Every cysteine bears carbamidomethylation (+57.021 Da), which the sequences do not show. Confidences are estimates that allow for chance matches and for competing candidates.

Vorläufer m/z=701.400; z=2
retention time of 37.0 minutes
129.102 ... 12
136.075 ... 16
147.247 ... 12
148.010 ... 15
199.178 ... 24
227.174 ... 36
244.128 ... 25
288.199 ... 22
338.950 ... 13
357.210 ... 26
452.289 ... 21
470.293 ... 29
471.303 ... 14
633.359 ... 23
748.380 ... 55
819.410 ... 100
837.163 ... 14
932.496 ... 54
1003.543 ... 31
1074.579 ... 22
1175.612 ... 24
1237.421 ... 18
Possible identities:
  LLTAALAN(deam)GSTAVAK - 0.98
Mods: deamidation on N8
Molecular formula: C61H108N16O21
Theoretical neutral mass: 1400.7875 Da
Protein: FLYWCH transcription factor 1 (flh-1, Q9XWR1)
Residues: 109-123
Protein's organism: Caenorhabditis elegans
Assigned peaks: 129.10 [y1-18] | 199.18 [a2] | 227.17 [b2] | 244.13 [internal-TAA] | 357.21 [internal-LTAA] | 452.29 [b5-18] | 470.29 [b5] | 633.36 [y7] | 748.38 [y8] | 819.41 [y9] | 932.50 [y10] | 1003.54 [y11] | 1074.58 [y12] | 1175.61 [y13]

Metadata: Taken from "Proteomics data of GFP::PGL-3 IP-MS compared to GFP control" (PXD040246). The biological source of the sample is Caenorhabditis elegans. Experimental condition: material: embryos; treatment: heat stress (26 °C); extract: GFP-Trap immunoprecipitation. Proteins were proteolysed with trypsin. The peptide ions were fragmented by HCD; the mass spectrometer was Orbitrap Exploris 480.